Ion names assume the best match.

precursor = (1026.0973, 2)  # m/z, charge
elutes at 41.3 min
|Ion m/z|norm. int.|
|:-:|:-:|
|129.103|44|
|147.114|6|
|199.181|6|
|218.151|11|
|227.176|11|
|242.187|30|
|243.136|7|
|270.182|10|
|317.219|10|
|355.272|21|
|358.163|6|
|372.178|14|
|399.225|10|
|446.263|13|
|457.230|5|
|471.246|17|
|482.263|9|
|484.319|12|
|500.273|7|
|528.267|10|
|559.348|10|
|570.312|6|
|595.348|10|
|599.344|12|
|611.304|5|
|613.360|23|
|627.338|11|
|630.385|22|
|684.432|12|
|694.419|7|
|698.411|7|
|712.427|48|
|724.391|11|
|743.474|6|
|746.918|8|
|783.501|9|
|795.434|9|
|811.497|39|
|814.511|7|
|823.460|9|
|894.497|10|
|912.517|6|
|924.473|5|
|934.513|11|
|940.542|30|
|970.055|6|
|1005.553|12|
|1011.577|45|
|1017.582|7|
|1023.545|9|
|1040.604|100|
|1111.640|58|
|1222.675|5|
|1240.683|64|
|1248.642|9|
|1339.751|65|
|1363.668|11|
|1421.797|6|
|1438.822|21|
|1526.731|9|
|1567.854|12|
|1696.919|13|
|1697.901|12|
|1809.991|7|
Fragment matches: 147.114 = y1 | 218.151 = y2 | 317.219 = y3 | 446.263 = y4 | 559.348 = y5 | 630.385 = y6 | 743.474 = y7 | 814.511 = y8 | 1040.604 = y10 | 1111.640 = y11 | 1240.683 = y12 | 1339.751 = y13 | 1438.822 = y14 | 1567.854 = y15 | 1696.919 = y16 | 1809.991 = y17 | 242.187 = b2 | 355.272 = b3 | 484.319 = b4 | 613.360 = b5 | 712.427 = b6 | 811.497 = b7 | 940.542 = b8 | 1011.577 = b9 | 1421.797 = b13 | 746.918 = b14^2+ | 129.103 = y1-H2O | 1222.675 = y12-H2O | 595.348 = b5-H2O | 694.419 = b6-H2O | 684.432 = a6 | 783.501 = a7 | 1017.582 = precursor-NH3^2+ | 243.136 = internal-IE | 358.163 = internal-EEV | 372.178 = internal-IEE | 399.225 = internal-VVEA | 457.230 = internal-EEVV | 471.246 = internal-IEEV | 482.263 = internal-PEAIA | 500.273 = internal-KIEE
Best hit: LKIEEVVEAPEAIALEVAK, 99%
Chemical formula: C93H159N21O30; Monoisotopic mass: 2050.1562 Da; Cleavages seen: 16 of 18; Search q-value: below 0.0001; Source protein: peptidylprolyl isomerase (slyD, Q6LZQ2); Location: 142-160; Taxon: Methanococcus maripaludis; Precursor neutral mass: 2050.180 Da; Stretches of unproven order: L1-K2, P10-E11
Likely also present: LIIWYDNEAGFTNQLVR [z=2] - 227.176 = b2 | 934.513 = y8 | 1005.553 = y9 | 1248.642 = y11 | 1363.668 = y12 | 1526.731 = y13

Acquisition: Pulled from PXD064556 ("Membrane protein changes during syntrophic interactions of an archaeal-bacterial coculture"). Species listed for the study: Nitratidesulfovibrio vulgaris str. Hildenborough and Methanococcus maripaludis S2. Sample conditions: material: whole cells; medium: CCMA medium, anaerobic, 37 °C; time: stationary phase. The digestion used trypsin. MS/MS on Orbitrap Exploris 480, fragmentation by HCD.